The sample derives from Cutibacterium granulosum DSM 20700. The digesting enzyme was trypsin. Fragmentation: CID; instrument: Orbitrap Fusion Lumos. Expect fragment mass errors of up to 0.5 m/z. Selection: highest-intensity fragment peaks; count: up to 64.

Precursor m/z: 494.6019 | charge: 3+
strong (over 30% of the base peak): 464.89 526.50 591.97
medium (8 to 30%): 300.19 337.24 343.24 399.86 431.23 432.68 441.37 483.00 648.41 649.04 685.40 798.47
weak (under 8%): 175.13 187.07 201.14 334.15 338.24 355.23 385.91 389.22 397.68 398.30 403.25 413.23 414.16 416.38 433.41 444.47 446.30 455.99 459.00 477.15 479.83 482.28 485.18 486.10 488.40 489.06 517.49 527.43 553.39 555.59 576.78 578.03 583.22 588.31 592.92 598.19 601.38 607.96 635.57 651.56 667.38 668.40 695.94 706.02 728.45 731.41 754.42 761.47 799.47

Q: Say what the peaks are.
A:
ion	m/z
y7++	441.37
y9++ +GL	526.50
y10++ +M	591.97
y12++ +DL	706.02
b2+ +AD	187.07
b3+ +L	300.19
b4+ +M	431.23
b6+ +GL	601.38
b4-H2O+	413.23
b8-H2O+	798.47
b8-H2O++	399.86
b9++ or y12-H2O+++	464.89
y11++ or y5-H2O+	648.41
b4-H2O+ isotope	414.16
b8-H2O+ isotope	799.47

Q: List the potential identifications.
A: ADLMGLSQLHQLR
ID confidence: very high

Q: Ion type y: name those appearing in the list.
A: y7, y9, y10 and y12.